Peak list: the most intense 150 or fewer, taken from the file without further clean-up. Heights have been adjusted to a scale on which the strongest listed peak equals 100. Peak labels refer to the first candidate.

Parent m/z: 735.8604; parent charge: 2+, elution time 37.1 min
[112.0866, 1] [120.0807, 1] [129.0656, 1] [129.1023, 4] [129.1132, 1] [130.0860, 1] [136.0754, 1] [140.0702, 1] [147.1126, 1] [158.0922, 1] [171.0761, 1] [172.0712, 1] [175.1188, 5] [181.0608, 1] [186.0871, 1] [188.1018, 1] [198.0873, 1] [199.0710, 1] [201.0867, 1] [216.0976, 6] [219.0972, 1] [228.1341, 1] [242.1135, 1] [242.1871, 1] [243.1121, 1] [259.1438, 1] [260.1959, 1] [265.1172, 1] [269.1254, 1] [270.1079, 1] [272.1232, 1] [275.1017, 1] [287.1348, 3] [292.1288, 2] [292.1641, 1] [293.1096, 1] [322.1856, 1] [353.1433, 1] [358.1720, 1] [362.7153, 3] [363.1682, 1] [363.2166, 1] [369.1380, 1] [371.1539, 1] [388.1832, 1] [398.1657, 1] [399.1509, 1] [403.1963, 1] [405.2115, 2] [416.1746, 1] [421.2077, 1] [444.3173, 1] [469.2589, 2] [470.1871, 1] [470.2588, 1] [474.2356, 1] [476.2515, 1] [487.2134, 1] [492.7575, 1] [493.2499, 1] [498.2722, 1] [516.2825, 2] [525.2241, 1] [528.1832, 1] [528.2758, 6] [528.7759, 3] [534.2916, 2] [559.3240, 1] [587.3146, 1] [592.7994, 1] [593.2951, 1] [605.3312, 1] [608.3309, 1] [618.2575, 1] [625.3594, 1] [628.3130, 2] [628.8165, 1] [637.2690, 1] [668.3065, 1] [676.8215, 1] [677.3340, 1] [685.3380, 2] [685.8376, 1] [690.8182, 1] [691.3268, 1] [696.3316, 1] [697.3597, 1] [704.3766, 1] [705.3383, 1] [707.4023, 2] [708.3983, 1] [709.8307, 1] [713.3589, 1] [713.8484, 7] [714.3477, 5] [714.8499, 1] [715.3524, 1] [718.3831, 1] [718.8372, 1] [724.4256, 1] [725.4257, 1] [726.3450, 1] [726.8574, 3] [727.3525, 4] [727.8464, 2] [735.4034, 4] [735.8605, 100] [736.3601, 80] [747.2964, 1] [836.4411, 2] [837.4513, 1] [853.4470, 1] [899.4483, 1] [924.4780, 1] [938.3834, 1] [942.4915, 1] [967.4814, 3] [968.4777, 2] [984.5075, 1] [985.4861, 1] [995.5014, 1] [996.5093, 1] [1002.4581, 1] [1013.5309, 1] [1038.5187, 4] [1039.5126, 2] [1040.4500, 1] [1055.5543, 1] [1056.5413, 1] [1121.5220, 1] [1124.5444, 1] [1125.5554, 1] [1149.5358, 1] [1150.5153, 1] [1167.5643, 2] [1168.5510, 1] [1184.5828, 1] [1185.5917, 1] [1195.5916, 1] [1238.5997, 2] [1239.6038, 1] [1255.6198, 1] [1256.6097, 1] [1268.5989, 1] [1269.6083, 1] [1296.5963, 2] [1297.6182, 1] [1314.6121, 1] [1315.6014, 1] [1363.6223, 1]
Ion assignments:
* 735.8605 = precursor^2
* 736.3601 = precursor^2 M+1
* 216.0976 = b2
* 528.2758 = y8^2
* 175.1188 = y1
* 727.3525 = precursor-NH3^2
* 1038.5187 = y8-NH3
* 967.4814 = y7-NH3
* 287.1348 = b3
* 726.8574 = precursor-H2O^2
* 528.7759 = y8^2 M+1
* 836.4411 = y6-NH3
* 1238.5997 = y10-NH3
* 1167.5643 = y9-NH3
* 707.4023 = y5-NH3
* 628.3130 = y10^2
* 1296.5963 = b11
* 968.4777 = y7-NH3 M+1
* 469.2589 = y3
* 685.3380 = y11^2
* 724.4256 = y5
* 1055.5543 = y8
* 416.1746 = b4
* 1239.6038 = y10-NH3 M+1
* 608.3309 = y4-NH3
* 628.8165 = y10^2 M+1
* 984.5075 = y7
* 399.1509 = b4-NH3
* 1002.4581 = b9
* 837.4513 = y6-NH3 M+1
* 322.1856 = y2
* 685.8376 = y11^2 M+1
* 487.2134 = b5
* 592.7994 = y9^2
* 201.0867 = internal AE
* 725.4257 = y5 M+1
* 1149.5358 = b10
* 1255.6198 = y10
* 470.1871 = b5-NH3
* 676.8215 = y11-NH3^2
* 272.1232 = internal AEA
* 1184.5828 = y9
* 270.1079 = b3-NH3
* 492.7575 = y7^2
* 158.0922 = y1-NH3
* 269.1254 = b3-H2O
* 112.0866 = imm(R-NH3)
* 388.1832 = a4
* 618.2575 = b6
* 120.0807 = imm(F)
* 188.1018 = a2
* 199.0710 = b2-NH3
* 747.2964 = b7
* 470.2588 = y3 M+1
* 186.0871 = internal NA
* 625.3594 = y4
* 198.0873 = b2-H2O
* 1185.5917 = y9 M+1
* 398.1657 = b4-H2O
* 129.1132 = imm(R)
* 259.1438 = a3
Hits:
1) TNAEAMEVRFFR - very high, 99%
Measured neutral mass: 1469.706 Da

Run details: Frag. method: HCD. The peptides are synthetic standards.